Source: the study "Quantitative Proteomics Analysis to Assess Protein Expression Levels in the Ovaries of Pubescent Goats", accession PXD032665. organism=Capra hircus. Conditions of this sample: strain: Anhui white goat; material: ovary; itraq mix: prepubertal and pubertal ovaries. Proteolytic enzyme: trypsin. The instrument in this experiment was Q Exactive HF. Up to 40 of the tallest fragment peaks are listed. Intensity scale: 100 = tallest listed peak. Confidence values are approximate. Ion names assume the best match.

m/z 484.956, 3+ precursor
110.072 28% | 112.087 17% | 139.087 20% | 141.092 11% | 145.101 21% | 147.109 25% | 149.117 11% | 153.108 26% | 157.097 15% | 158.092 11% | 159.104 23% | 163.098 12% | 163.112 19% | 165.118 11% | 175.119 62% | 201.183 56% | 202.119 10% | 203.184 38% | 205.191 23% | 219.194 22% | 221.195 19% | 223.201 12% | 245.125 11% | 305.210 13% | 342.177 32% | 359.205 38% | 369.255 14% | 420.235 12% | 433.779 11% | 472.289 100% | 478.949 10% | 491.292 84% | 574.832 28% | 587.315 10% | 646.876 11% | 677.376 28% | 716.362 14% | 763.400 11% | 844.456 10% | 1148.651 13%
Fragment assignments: 472.289 -> y4, 491.292 -> b3 2+, 175.119 -> y1, 359.205 -> y3, 342.177 -> y3-NH3, 112.087 -> imm R-NH3, 716.362 -> y6, 369.255 -> b1 2+, 433.779 -> b2 2+, 158.092 -> y1-NH3, 245.125 -> y2-NH3, 587.315 -> y5, 478.949 -> prec-H2O 3+
Likeliest peptide: (itraq8)-K(itraq8)EDIPSR
Confidence: high, 99%
Modifications: an iTRAQ 8-plex tag on the N-terminus and an iTRAQ 8-plex tag on K1 | Formula: C49[13C]14H109N17[15N]2O19 | Calculated monoisotopic mass: 1451.8558 Da | Explained intensity: 44% | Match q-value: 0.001